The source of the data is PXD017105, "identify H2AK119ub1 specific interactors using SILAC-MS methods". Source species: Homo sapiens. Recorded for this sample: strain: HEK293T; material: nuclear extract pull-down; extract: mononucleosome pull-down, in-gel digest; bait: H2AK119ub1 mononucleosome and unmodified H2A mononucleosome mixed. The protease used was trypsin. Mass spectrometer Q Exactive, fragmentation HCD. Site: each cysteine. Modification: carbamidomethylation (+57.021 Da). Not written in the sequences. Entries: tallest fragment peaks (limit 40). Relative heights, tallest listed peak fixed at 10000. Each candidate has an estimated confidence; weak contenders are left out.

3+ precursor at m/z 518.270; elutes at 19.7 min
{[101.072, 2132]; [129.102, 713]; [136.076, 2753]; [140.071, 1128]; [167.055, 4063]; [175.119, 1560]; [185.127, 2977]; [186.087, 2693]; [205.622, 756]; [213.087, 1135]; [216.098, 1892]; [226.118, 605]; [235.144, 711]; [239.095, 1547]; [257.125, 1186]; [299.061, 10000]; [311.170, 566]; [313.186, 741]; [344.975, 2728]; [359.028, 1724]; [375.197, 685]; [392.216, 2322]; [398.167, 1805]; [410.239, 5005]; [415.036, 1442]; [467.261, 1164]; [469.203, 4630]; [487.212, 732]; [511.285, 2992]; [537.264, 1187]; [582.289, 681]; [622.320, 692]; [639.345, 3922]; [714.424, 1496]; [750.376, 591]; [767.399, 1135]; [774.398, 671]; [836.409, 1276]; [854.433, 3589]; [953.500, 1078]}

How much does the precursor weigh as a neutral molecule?
The expression (m/z − 1.00728) × 3 evaluates to 1551.788 Da.

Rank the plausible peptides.
ETANAIVSQQTPQR(+10.01) - 99%

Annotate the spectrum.
* 101.07 = imm(Q)
* 185.13 = y1
* 186.09 = AN internal
* 205.62 = y3^2
* 213.09 = b2-18
* 216.10 = SQ internal
* 226.12 = PQ internal
* 257.13 = QQ internal
* 311.17 = y5-18^2
* 313.19 = y2
* 375.20 = y6-18^2
* 398.17 = b4-18
* 410.24 = y3
* 469.20 = b5-18
* 487.21 = b5
* 511.29 = y4
* 582.29 = b6-18
* 622.32 = y5-17
* 639.35 = y5
* 750.38 = y6-17
* 767.40 = y6
* 854.43 = y7
* 953.50 = y8